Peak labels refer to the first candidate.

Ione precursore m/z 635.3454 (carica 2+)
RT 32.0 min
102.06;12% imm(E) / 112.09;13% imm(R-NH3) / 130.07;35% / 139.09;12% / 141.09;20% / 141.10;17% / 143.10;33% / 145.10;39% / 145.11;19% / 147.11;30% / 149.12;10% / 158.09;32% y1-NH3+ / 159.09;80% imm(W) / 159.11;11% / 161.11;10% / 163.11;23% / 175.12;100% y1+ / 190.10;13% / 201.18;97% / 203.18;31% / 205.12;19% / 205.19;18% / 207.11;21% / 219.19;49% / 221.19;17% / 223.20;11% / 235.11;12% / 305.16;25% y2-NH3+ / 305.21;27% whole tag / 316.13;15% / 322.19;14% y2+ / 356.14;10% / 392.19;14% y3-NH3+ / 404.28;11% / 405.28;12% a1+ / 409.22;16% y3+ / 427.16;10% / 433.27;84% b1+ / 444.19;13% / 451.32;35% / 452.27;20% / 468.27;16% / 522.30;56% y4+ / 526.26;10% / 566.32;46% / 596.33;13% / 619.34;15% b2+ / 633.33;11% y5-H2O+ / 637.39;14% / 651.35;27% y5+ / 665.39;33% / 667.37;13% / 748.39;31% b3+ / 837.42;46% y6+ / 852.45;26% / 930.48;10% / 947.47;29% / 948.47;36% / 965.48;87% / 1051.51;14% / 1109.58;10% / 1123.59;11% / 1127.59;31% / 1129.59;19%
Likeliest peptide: [iTRAQ8plex]-QWELSFR, confident, 99%
Mods: an iTRAQ 8-plex tag on the N-terminus | Calculated mass: 1268.6820 Da | Precursor mass error: -4.5 ppm | Bonds covered: 6 of 6 | Species: Microcystis aeruginosa | Precursor neutral mass: 1268.676 Da

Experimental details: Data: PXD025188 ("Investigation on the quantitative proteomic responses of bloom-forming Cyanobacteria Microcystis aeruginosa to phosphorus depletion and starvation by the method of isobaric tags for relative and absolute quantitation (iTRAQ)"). The sample derives from Microcystis aeruginosa. The study asks how phosphorus limitation changes the proteome of the bloom-forming cyanobacterium Microcystis aeruginosa FACHB-905 and its microcystin production. Cultures were grown for 7 days at 5.4, 0.054 or 0 mg/L phosphorus, and biological replicates were combined in one 8-plex iTRAQ experiment. The runs are the 15 SCX fractions of that single labelled mixture. Recorded for this sample: strain: FACHB-905; material: cells; medium: BG-11 with varied phosphorus; time: 7 days; mixed conditions: phosphorus 5.4 mg/L (2 replicates), 0.054 mg/L (3 replicates), 0 mg/L (3 replicates); fraction: SCX fraction 7. The peptides come from proteins digested with trypsin. Instrument: Q Exactive HF, HCD.